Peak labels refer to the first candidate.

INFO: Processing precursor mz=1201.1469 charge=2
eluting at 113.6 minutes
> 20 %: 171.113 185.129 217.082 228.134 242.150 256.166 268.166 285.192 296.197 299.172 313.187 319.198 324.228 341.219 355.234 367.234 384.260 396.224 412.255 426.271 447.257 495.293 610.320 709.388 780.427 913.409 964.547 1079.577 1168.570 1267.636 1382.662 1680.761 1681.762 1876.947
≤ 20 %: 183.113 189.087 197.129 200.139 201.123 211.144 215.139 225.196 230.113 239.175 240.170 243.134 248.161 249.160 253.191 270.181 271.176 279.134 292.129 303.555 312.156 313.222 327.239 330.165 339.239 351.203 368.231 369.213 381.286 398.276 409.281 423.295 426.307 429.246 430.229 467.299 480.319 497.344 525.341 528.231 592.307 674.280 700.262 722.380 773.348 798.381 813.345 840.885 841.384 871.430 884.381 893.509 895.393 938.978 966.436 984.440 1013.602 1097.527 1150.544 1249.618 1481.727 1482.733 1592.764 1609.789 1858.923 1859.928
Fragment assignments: 248.161 = y2 +TK | 319.198 = y3 +A | 447.257 = y4 +Q | 610.320 = y5 +Y | 709.388 = y6 +V | 780.427 = y7 +A | 893.509 = y8 +L | 964.547 = y9 +A | 1079.577 = y10 +D | 1267.636 = y12 +GM | 1382.662 = y13 +D | 1481.727 = y14 +V | 1609.789 = y15 +Q | 1876.947 = y18 +PGI | 938.978 = y18^2+ | 185.129 = b2 +AI | 256.166 = b3 +A | 355.234 = b4 +V | 412.255 = b5 +G | 525.341 = b6 +I | 429.246 = y4-18 | 430.229 = y4-17 | 592.307 = y5-18 | 1249.618 = y12-18 | 1592.764 = y15-17 | 1858.923 = y18-18 | 1859.928 = y18-17 | 327.239 = a4 | 384.260 = a5 | 497.344 = a6 | 228.134 = int(AVG) | 268.166 = int(GIP) | 270.181 = int(VGI) | 299.172 = int(GIQ) | 341.219 = int(IQV) | 367.234 = int(VGIP) | 396.224 = int(PGIQ) | 495.293 = int(PGIQV) | 1482.733 = y14 isotope
ID: AIAVGIPGIQVDGMDALAVYQATK (0.99)
Error: +2.9 ppm | Matched intensity: 57% | Bond coverage: 18 of 23 | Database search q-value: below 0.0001 | Residues the ladder does not order: A1-I2, P7-I9, G13-M14, T23-K24

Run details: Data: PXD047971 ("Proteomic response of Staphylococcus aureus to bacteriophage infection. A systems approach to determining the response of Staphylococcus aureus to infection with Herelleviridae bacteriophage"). Source organism: Staphylococcus aureus. Recorded for this sample: strain: SA191REV (sequence type 239); material: cells; medium: LB. The peptides come from proteins digested with trypsin. Acquisition instrument: Q Exactive HF.